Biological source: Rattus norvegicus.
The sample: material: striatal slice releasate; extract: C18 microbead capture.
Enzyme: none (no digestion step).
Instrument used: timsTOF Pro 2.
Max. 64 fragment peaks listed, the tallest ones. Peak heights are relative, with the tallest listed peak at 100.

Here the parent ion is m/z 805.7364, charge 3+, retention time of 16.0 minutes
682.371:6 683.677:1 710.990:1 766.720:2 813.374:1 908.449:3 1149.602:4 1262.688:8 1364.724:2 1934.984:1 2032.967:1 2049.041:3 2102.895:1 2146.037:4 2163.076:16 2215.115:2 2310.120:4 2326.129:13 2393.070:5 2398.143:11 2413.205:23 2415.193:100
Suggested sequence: RQLFHPEQLITGKEDAANNYA
Match probability: 0.90
Theoretical neutral mass: 2414.1979 Da
Intensity explained: 73%
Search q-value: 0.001
Observed mass: 2414.187 Da
Order taken from the database: R1-H5, P6-L9, T11-A17
Peak identities:
2415.193: p
2163.076: b19
2326.129: b20
1262.688: b10
682.371: b5
2146.037: b19-NH3
1149.602: b9
2049.041: b18
1934.984: b17